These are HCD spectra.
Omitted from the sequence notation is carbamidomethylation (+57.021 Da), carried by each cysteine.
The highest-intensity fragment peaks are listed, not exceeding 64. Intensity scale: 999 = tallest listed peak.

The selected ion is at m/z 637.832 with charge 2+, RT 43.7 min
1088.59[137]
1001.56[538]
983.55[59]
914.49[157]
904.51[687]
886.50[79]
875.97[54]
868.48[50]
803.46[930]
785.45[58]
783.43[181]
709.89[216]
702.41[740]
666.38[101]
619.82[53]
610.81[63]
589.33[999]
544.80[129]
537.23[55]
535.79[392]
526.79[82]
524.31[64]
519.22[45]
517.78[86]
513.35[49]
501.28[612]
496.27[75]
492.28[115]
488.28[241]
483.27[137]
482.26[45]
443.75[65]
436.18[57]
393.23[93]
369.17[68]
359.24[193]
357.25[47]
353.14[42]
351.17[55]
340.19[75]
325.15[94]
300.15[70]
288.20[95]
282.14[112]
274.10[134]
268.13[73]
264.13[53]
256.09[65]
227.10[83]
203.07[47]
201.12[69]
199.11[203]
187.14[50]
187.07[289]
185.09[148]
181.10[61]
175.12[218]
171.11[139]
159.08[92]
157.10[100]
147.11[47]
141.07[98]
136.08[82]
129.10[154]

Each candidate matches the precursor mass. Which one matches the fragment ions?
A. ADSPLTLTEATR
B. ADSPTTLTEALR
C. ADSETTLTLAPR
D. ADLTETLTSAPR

Chosen: B (ADSPTTLTEALR). Matched b and y ions per candidate: 8 for A, 14 for B, 7 for C and 5 for D.

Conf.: 99%
Peak identities: {"internal SP-CO": 157.10, "a(2)": 159.08, "internal PT-CO": 171.11, "y(1)": 175.12, "internal PT-H2O": 181.10, "internal SP": 185.09, "b(2)": 187.07, "internal PT": 199.11, "internal DS": 203.07, "b(3)-H2O": 256.09, "b(3)": 274.10, "internal PTT-H2O": 282.14, "y(2)": 288.20, "internal PTT": 300.15, "b(4)-H2O": 353.14, "y(3)": 359.24, "y(7)-H2O^2": 393.23, "y(8)-H2O^2": 443.75, "y(4)": 488.28, "y(9)-H2O^2": 492.28, "y(9)^2": 501.28, "y(10)-H2O^2": 535.79, "y(10)^2": 544.80, "y(5)": 589.33, "y(6)": 702.41, "y(7)-H2O": 785.45, "y(7)": 803.46, "y(8)-H2O": 886.50, "y(8)": 904.51, "y(9)-H2O": 983.55, "y(9)": 1001.56, "y(10)": 1088.59}